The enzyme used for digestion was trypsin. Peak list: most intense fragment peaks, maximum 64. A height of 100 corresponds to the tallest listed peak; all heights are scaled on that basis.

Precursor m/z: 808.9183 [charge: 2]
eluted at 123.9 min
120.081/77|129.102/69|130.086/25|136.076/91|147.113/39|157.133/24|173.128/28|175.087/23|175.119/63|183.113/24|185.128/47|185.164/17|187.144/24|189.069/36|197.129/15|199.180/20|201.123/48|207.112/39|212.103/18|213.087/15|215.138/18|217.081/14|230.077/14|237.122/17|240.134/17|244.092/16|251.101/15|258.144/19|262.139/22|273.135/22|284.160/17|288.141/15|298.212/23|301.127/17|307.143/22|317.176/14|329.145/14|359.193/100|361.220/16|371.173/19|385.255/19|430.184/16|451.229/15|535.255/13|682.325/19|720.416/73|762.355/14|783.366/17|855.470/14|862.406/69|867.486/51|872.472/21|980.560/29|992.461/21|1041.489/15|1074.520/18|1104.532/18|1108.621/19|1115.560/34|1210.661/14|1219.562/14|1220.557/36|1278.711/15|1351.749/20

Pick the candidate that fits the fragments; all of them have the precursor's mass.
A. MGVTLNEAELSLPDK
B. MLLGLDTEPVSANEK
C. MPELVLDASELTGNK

Option A.

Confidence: highly likely
Identified fragments: y1-H2O = 129.102 | y1-NH3 = 130.086 | y1 = 147.113 | b2 = 189.069 | y2 = 262.139 | b3 = 288.141 | y3 = 359.193 | b4-H2O = 371.173 | y8 = 872.472 | b10-NH3 = 1041.489 | y10 = 1115.560